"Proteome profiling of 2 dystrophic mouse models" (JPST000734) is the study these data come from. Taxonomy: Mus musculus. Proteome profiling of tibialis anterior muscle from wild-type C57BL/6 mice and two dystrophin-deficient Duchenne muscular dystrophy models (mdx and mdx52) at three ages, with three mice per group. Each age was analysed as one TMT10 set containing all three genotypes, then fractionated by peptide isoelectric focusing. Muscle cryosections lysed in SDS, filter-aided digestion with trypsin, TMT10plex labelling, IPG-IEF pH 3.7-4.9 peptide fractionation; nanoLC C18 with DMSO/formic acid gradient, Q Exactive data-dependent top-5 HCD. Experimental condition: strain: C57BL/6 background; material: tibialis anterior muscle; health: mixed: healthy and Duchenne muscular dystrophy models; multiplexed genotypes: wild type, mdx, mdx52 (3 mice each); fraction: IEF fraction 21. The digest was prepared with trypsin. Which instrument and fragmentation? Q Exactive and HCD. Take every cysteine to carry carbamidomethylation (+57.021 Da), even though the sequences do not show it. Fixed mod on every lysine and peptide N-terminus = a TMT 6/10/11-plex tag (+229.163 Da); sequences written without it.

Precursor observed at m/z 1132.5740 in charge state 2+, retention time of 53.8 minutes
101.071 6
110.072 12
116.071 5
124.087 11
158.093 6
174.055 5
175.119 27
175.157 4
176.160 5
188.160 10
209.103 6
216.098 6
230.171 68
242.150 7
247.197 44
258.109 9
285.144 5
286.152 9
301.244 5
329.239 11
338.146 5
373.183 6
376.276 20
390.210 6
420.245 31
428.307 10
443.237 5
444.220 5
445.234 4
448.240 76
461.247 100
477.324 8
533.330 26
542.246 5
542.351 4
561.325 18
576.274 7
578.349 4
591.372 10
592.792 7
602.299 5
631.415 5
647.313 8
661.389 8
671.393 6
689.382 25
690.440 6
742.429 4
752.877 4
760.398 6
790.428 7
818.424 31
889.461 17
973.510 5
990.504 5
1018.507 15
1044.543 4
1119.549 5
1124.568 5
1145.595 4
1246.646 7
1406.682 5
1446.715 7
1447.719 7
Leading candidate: W[Dioxidation]LQEAETTANVLADASQR (strong, 90%)
Monoisotopic mass: 2263.1283 Da | Error: +2.3 ppm | Cleavages seen: 15 of 17 | Organism: Mus musculus
Labelled peaks:
| m/z | ion |
|---|---|
| 175.119 | y1 +R |
| 390.210 | y3 +SQ |
| 461.247 | y4 +A |
| 576.274 | y5 +D |
| 647.313 | y6 +A |
| 760.398 | y7 +L |
| 973.510 | y9 +NV |
| 1044.543 | y10 +A |
| 1145.595 | y11 +T |
| 1246.646 | y12 +T |
| 1446.715 | y14 +AE |
| 448.240 | b1 +W[Dioxidation] |
| 561.325 | b2 +L |
| 689.382 | b3 +Q |
| 818.424 | b4 +E |
| 889.461 | b5 +A |
| 1018.507 | b6 +E |
| 1119.549 | b7 +T |
| 158.093 | y1-NH3 |
| 286.152 | y2-NH3 |
| 373.183 | y3-NH3 |
| 443.237 | y4-H2O |
| 444.220 | y4-NH3 |
| 420.245 | a1 |
| 533.330 | a2 |
| 661.389 | a3 |
| 790.428 | a4 |
| 216.098 | int SQ |
| 242.150 | int LQ |
| 258.109 | int QE |
| 101.071 | imm Q |
| 230.171 | tag ion |
| 1447.719 | y14 isotope |